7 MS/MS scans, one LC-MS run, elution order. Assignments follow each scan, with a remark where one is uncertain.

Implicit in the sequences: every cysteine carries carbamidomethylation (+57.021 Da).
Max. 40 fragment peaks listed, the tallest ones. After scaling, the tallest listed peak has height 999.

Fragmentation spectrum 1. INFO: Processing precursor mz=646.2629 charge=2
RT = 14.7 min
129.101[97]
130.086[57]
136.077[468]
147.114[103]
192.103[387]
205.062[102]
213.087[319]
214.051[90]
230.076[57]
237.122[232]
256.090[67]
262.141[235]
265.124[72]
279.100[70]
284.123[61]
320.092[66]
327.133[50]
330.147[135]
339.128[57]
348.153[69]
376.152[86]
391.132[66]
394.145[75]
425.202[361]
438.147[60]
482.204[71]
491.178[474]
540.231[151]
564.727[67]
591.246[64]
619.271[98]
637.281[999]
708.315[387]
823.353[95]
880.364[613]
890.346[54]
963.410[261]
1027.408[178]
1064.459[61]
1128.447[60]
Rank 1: YTM[Oxidation]GDAPDYDK (prob. 99%)
Modifications: oxidation on M3; Formula: C55H78N12O22S; Error: +3.0 ppm; Matched intensity: 81%; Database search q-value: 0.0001; Taxon: Oryctolagus cuniculus; Precursor neutral mass: 1290.511 Da
Explained peaks:
129.101[97] = y1-H2O
130.086[57] = y1-NH3
136.077[468] = imm(Y)
147.114[103] = y1
192.103[387] = ?
205.062[102] = M[Oxidation]G internal
213.087[319] = PD internal
214.051[90] = ?
230.076[57] = ?
237.122[232] = a2
256.090[67] = ?
262.141[235] = y2
265.124[72] = ?
279.100[70] = ?
284.123[61] = DAP internal
320.092[66] = M[Oxidation]GD internal
327.133[50] = ?
330.147[135] = ?
339.128[57] = ?
348.153[69] = b3-CH4SO
376.152[86] = PDY internal
391.132[66] = ?
394.145[75] = b3-H2O
425.202[361] = y3
438.147[60] = ?
482.204[71] = ?
491.178[474] = PDYD internal
540.231[151] = y4
564.727[67] = y10++
591.246[64] = ?
619.271[98] = y5-H2O
637.281[999] = y5
708.315[387] = y6
823.353[95] = y7
880.364[613] = y8
890.346[54] = ?
963.410[261] = y9-CH4SO
1027.408[178] = y9
1064.459[61] = ?
1128.447[60] = y10

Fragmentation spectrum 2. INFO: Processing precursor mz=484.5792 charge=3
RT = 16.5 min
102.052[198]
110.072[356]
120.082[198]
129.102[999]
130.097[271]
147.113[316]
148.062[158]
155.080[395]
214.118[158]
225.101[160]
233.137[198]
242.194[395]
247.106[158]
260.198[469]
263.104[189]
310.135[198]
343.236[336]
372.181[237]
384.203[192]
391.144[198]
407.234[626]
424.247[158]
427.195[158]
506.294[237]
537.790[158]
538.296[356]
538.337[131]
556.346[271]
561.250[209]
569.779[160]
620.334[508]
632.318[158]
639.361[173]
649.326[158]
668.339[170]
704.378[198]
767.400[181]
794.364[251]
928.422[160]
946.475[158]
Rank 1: EALKNEM[Oxidation]NVM[Oxidation]IK (prob. 90%)
Modifications: oxidation on M7 and oxidation on M10; Formula: C60H106N16O21S2; Error: -0.1 ppm; Matched intensity: 40%; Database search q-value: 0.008; Taxon: Oryctolagus cuniculus; Precursor neutral mass: 1450.716 Da
Explained peaks:
102.052[198] = ?
110.072[356] = ?
120.082[198] = ?
129.102[999] = y1-H2O
130.097[271] = ?
147.113[316] = y1
148.062[158] = ?
155.080[395] = ?
214.118[158] = ?
225.101[160] = ?
233.137[198] = ?
242.194[395] = ?
247.106[158] = ?
260.198[469] = y2
263.104[189] = ?
310.135[198] = ?
343.236[336] = ?
372.181[237] = ?
384.203[192] = ?
391.144[198] = ?
407.234[626] = y3
424.247[158] = ?
427.195[158] = ?
506.294[237] = y4
537.790[158] = ?
538.296[356] = b5-H2O
538.337[131] = ?
556.346[271] = y5-CH4SO
561.250[209] = ?
569.779[160] = y9++
620.334[508] = y5
632.318[158] = ?
639.361[173] = ?
649.326[158] = ?
668.339[170] = ?
704.378[198] = ?
767.400[181] = ?
794.364[251] = ?
928.422[160] = b8-H2O
946.475[158] = ?

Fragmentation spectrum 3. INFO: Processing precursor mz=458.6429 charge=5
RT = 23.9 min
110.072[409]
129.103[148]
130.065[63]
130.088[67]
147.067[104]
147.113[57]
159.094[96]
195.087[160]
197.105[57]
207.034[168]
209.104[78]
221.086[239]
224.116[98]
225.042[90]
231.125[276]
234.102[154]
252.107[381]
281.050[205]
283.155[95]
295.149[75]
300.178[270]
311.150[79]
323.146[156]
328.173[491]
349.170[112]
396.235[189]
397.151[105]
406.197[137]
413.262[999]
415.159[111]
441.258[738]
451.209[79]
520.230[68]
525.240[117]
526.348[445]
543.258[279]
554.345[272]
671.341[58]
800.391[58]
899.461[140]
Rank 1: RGGGLLIGGHAQSWVEKHGSDK (prob. 90%)
Modifications: none; Formula: C99H157N33O30; Error: +0.3 ppm; Matched intensity: 70%; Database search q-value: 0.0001; Taxon: Oryctolagus cuniculus; Precursor neutral mass: 2288.178 Da
Explained peaks:
110.072[409] = imm(H)
129.103[148] = y1-H2O
130.065[63] = ?
130.088[67] = y1-NH3
147.067[104] = ?
147.113[57] = y1
159.094[96] = imm(W)
195.087[160] = y4-NH3++
197.105[57] = b2-NH3
207.034[168] = ?
209.104[78] = HA internal
221.086[239] = ?
224.116[98] = ?
225.042[90] = ?
231.125[276] = ?
234.102[154] = ?
252.107[381] = ?
281.050[205] = ?
283.155[95] = ?
295.149[75] = ?
300.178[270] = a4
311.150[79] = b4-NH3
323.146[156] = GGHA internal
328.173[491] = b4
349.170[112] = y3
396.235[189] = ?
397.151[105] = HGSD internal
406.197[137] = y4
413.262[999] = a5
415.159[111] = ?
441.258[738] = b5
451.209[79] = ?
520.230[68] = ?
525.240[117] = y5-H2O
526.348[445] = a6
543.258[279] = y5
554.345[272] = b6
671.341[58] = y6
800.391[58] = y7
899.461[140] = y8

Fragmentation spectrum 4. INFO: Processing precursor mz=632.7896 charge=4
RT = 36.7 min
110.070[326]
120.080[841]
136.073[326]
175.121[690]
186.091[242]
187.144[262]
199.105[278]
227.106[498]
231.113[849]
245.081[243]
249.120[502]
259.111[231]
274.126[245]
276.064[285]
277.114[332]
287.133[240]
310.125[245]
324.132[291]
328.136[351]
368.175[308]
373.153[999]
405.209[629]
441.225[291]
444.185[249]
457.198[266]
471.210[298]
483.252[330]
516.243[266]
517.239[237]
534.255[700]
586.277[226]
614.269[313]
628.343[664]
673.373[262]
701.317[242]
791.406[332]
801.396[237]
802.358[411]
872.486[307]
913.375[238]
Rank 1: EFNAETFTFHADICTLPETER (prob. 60%)
Precursor neutral mass: 2527.129 Da
Explained peaks:
110.070[326] = imm(H)
120.080[841] = imm(F)
136.073[326] = ?
175.121[690] = y1
186.091[242] = ?
187.144[262] = ?
199.105[278] = ?
227.106[498] = ?
231.113[849] = ?
245.081[243] = ?
249.120[502] = a2
259.111[231] = b2-H2O
274.126[245] = ?
276.064[285] = ?
277.114[332] = b2
287.133[240] = y2-NH3
310.125[245] = ?
324.132[291] = HAD internal
328.136[351] = ?
368.175[308] = ?
373.153[999] = b3-H2O
405.209[629] = y3
441.225[291] = ?
444.185[249] = b4-H2O
457.198[266] = ?
471.210[298] = ?
483.252[330] = ?
516.243[266] = y4-H2O
517.239[237] = ?
534.255[700] = y4
586.277[226] = ?
614.269[313] = y5-NH3
628.343[664] = ?
673.373[262] = ?
701.317[242] = ?
791.406[332] = ?
801.396[237] = ?
802.358[411] = ?
872.486[307] = ?
913.375[238] = ?

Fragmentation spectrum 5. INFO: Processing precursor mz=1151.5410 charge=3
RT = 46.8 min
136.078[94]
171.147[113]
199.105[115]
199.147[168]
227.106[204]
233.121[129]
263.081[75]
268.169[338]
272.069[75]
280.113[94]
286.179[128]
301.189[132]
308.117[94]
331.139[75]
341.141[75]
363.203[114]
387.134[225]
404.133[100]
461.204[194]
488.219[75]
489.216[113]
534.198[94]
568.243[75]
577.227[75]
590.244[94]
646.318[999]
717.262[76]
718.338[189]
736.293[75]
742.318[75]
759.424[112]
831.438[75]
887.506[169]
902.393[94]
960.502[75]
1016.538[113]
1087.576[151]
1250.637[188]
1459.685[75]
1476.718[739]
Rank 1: VVSLPECFNSPYGTDYFPEYAEKIPGESTR (prob. 90%)
Modifications: only the fixed ones; Formula: C156H226N36O51S; Error: +2.7 ppm; Matched intensity: 65%; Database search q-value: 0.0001; Taxon: Oryctolagus cuniculus; Precursor neutral mass: 3451.601 Da
Explained peaks:
136.078[94] = imm(Y)
171.147[113] = a2
199.105[115] = ?
199.147[168] = b2
227.106[204] = PE internal
233.121[129] = ?
263.081[75] = ?
268.169[338] = b3-H2O
272.069[75] = ?
280.113[94] = ?
286.179[128] = b3
301.189[132] = ?
308.117[94] = ?
331.139[75] = ?
341.141[75] = ?
363.203[114] = y3
387.134[225] = PEC internal
404.133[100] = ?
461.204[194] = PEYA internal
488.219[75] = ?
489.216[113] = ?
534.198[94] = ?
568.243[75] = ?
577.227[75] = ?
590.244[94] = PEYAE internal
646.318[999] = y6
717.262[76] = ?
718.338[189] = ?
736.293[75] = ?
742.318[75] = ?
759.424[112] = ?
831.438[75] = ?
887.506[169] = y8
902.393[94] = ?
960.502[75] = ?
1016.538[113] = y9
1087.576[151] = y10
1250.637[188] = y11
1459.685[75] = y13-NH3
1476.718[739] = y13

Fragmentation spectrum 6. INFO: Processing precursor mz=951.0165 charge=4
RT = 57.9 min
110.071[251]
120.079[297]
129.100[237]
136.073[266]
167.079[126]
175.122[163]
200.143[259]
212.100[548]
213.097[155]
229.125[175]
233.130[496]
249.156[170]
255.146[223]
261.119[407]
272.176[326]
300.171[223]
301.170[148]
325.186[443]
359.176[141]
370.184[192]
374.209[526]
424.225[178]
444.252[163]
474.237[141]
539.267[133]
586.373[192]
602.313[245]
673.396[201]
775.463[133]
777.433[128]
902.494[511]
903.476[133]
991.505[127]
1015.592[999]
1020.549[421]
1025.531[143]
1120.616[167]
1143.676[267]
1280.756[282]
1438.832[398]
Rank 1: WLSEKFTLGLDFPNLPYLIDGTHKLTQSNAILR (prob. 90%)
Modifications: none; Formula: C177H274N44O49; Error: +1.8 ppm; Matched intensity: 52%; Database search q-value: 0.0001; Precursor neutral mass: 3800.037 Da
Explained peaks:
110.071[251] = imm(H)
120.079[297] = imm(F)
129.100[237] = ?
136.073[266] = ?
167.079[126] = ?
175.122[163] = y1
200.143[259] = ?
212.100[548] = ?
213.097[155] = ?
229.125[175] = ?
233.130[496] = ?
249.156[170] = ?
255.146[223] = ?
261.119[407] = ?
272.176[326] = a2
300.171[223] = b2
301.170[148] = ?
325.186[443] = PNL internal
359.176[141] = ?
370.184[192] = ?
374.209[526] = LPY internal
424.225[178] = ?
444.252[163] = ?
474.237[141] = ?
539.267[133] = ?
586.373[192] = y5
602.313[245] = ?
673.396[201] = y6
775.463[133] = ?
777.433[128] = y14++
902.494[511] = y8
903.476[133] = ?
991.505[127] = ?
1015.592[999] = y9
1020.549[421] = y18++
1025.531[143] = ?
1120.616[167] = ?
1143.676[267] = y10
1280.756[282] = y11
1438.832[398] = y13

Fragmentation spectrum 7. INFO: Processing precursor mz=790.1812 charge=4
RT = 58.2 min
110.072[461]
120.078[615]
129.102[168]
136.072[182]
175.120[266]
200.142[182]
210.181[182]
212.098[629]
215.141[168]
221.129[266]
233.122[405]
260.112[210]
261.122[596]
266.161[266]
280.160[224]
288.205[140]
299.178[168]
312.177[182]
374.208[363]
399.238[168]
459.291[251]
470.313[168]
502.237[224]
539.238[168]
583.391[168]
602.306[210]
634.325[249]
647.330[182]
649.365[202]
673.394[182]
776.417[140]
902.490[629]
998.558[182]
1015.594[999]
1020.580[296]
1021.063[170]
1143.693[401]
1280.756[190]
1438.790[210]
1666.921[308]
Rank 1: FTLGLDFPNLPYLIDGTHKLTQSNAILR (prob. 90%)
Modifications: none; Formula: C146H229N37O41; Error: -0.5 ppm; Matched intensity: 54%; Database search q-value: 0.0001; Precursor neutral mass: 3156.696 Da
Explained peaks:
110.072[461] = imm(H)
120.078[615] = imm(F)
129.102[168] = ?
136.072[182] = ?
175.120[266] = y1
200.142[182] = ?
210.181[182] = ?
212.098[629] = ?
215.141[168] = TL internal
221.129[266] = a2
233.122[405] = ?
260.112[210] = ?
261.122[596] = ?
266.161[266] = HK internal
280.160[224] = ?
288.205[140] = y2
299.178[168] = ?
312.177[182] = ?
374.208[363] = LPY internal
399.238[168] = ?
459.291[251] = ?
470.313[168] = ?
502.237[224] = ?
539.238[168] = ?
583.391[168] = ?
602.306[210] = ?
634.325[249] = ?
647.330[182] = b6
649.365[202] = ?
673.394[182] = y6
776.417[140] = ?
902.490[629] = y8
998.558[182] = y9-NH3
1015.594[999] = y9
1020.580[296] = y18++
1021.063[170] = ?
1143.693[401] = y10
1280.756[190] = y11
1438.790[210] = y13
1666.921[308] = y15

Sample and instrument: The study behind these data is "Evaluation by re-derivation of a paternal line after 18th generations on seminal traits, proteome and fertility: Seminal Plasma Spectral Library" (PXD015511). The sample material stems from Oryctolagus cuniculus. The study asks whether 18 generations of selection for daily weight gain in a paternal rabbit line changed semen traits, the seminal plasma and sperm proteome, and fertility, by comparing two groups re-derived from vitrified embryos. These runs form a spectral library: a pool of seminal plasma from both groups, split into gel slices and run in data-dependent mode to support later SWATH quantification. Sample conditions: strain: paternal line R; material: seminal plasma; extract: 1D SDS-PAGE gel slices, in-gel trypsin digest. For digestion, trypsin was used. Instrument of acquisition: TripleTOF 5600.